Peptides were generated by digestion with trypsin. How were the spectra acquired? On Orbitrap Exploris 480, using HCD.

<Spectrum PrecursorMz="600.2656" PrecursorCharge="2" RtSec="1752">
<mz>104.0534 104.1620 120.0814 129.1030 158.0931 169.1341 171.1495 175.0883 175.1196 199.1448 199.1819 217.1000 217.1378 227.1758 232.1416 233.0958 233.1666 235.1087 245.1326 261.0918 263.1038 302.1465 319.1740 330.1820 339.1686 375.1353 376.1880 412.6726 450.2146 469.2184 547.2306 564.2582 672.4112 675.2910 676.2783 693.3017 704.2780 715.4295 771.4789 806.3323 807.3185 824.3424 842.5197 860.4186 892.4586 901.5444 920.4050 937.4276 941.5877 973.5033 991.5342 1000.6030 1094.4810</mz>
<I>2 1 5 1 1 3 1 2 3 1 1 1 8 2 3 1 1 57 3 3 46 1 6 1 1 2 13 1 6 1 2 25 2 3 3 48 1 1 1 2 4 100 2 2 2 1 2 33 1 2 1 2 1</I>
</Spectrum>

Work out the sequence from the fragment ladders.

Taking the precursor at m/z 600.2656 with its charge of 2+, we get a neutral mass of 1198.517 Da.

y ladder, starting at 19.018 for water plus a proton, read from the C-terminus:
y1 175.1196: +156.1018 = R
y2 232.1416: +57.0220 = G
y3 319.1740: +87.0324 = S
y4 450.2146: +131.0406 = M
y5 564.2582: +114.0436 = N
y6 693.3017: +129.0435 = E
y7 824.3424: +131.0407 = M
y8 937.4276: +113.0852 = L/I
From the end of the y ladder to the whole peptide (MH+): 262.10 = a gap that may be D + F, or M + M (this step gives no order)

From the N-terminus, the b series, with one proton (1.007) as its origin:
b2 263.1038: +262.0965 = a gap that may be D + F, or M + M (this step gives no order)
b3 376.1880: +113.0842 = L/I

These steps get as far as [gap 262.0965]LMENMSGR, leaving the gaps open. I and L are not distinguished.

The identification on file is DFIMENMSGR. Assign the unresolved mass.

DF accounts for the 262.0965 gap (calc. 262.095).
The peptide's calculated mass is 1198.511 Da.

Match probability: 99%
Assigned peaks: 824.3424 y7; 235.1087 a2; 693.3017 y6; 263.1038 b2; 937.4276 y8; 564.2582 y5; 376.1880 b3; 217.1378 IM-CO internal; 319.1740 y3; 450.2146 y4; 120.0814 imm. F; 807.3185 y7-NH3; 675.2910 y6-H2O; 676.2783 y6-NH3; 232.1416 y2; 245.1326 IM internal; 175.1196 y1; 261.0918 ME internal; 806.3323 y7-H2O; 375.1353 MEN internal; 104.0534 imm. M; 547.2306 y5-NH3; 920.4050 y8-NH3; 412.6726 y7^2+; 469.2184 y8^2+; 302.1465 y3-NH3; 233.0958 ME-CO internal; 158.0931 y1-NH3